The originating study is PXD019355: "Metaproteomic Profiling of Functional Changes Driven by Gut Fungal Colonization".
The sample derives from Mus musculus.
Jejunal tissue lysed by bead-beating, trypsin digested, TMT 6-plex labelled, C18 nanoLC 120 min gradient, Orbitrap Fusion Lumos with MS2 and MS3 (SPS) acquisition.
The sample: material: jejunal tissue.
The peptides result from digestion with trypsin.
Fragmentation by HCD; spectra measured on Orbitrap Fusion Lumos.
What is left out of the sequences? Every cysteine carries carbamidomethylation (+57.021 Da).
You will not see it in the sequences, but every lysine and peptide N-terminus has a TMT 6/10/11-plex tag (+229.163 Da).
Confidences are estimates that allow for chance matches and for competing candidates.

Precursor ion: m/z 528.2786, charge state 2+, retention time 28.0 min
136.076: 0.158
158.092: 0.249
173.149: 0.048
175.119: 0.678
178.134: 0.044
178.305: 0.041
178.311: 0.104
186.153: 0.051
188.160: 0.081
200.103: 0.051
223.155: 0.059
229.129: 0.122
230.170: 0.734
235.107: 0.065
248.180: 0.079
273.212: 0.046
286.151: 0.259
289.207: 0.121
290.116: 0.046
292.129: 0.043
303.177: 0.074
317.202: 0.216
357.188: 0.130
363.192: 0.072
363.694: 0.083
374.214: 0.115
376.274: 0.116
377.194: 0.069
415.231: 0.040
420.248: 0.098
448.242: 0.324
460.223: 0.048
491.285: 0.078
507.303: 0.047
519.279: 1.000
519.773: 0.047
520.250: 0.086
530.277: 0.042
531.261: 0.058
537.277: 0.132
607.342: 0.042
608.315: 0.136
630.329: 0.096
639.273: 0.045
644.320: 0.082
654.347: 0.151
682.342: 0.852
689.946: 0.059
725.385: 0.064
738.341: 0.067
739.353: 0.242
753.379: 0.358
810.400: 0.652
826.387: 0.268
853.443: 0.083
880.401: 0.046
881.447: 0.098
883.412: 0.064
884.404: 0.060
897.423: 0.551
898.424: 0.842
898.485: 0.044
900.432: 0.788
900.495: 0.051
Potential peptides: {"SMAYAGAR": 0.99}
Error: -0.6 ppm; Bond coverage: 7 of 7; From protein: Malate dehydrogenase, mitochondrial (Mdh2, P08249); Location: 250-257; Protein's organism: Mus musculus; Precursor neutral mass: 1054.543 Da; Termini: one end was not made by the enzyme; Order taken from the database: none
Peaks accounted for: Imm-Y 136.076 | y1-NH3+ 158.092 | y1+ 175.119 | int. AGA 200.103 | y2-NH3+ 229.129 | whole tag 230.170 | int. AY 235.107 | y3-NH3+ 286.151 | a1+ 289.207 | int. YAG 292.129 | y3+ 303.177 | b1+ 317.202 | y4-NH3+ 357.188 | y4+ 374.214 | a2+ 420.248 | b2+ 448.242 | a3+ 491.285 | b3+ 519.279 | y5-NH3+ 520.250 | y5+ 537.277 | y6+ 608.315 | a4+ 654.347 | b4+ 682.342 | a5+ 725.385 | y7+ 739.353 | b5+ 753.379 | b6+ 810.400